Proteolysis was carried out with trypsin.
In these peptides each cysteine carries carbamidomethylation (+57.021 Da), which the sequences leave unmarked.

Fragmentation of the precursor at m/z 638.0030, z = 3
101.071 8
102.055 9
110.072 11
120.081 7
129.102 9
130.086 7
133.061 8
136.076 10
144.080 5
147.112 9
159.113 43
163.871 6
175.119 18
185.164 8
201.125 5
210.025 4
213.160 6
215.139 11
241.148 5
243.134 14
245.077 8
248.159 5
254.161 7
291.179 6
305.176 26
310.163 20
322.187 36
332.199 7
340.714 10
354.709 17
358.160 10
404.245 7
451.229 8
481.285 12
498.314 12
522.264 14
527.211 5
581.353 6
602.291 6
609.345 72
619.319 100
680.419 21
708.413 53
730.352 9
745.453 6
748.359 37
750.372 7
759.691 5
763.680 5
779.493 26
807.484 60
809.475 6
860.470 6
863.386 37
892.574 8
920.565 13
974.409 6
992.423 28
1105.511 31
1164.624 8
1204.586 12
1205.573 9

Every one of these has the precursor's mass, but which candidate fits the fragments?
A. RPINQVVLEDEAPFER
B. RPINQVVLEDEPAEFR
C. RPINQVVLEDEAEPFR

The peptide is RPINQVVLEDEPAEFR (B). b and y ions matched to peaks: 20 for A, 22 for B and 20 for C.

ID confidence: near certain, 99%
Labelled peaks: 175.119 y1 +R; 322.187 y2 +F; 451.229 y3 +E; 522.264 y4 +A; 619.319 y5 +P; 310.163 y5++; 748.359 y6 +E; 863.386 y7 +D; 992.423 y8 +E; 1105.511 y9 +L; 1204.586 y10 +V; 254.161 b2 +RP; 481.285 b4 +IN; 241.148 b4++; 609.345 b5 +Q; 305.176 b5++; 708.413 b6 +V; 354.709 b6++; 807.484 b7 +V; 404.245 b7++; 920.565 b8 +L; 1164.624 b10 +ED; 602.291 y5-NH3; 730.352 y6-H2O; 974.409 y8-H2O; 581.353 a5; 680.419 a6; 892.574 a8; 185.164 internal VL-CO; 213.160 internal VL; 215.139 internal LE-CO; 243.134 internal LE; 245.077 internal ED; 358.160 internal LED; 101.071 imm(Q); 102.055 imm(E); 120.081 imm(F)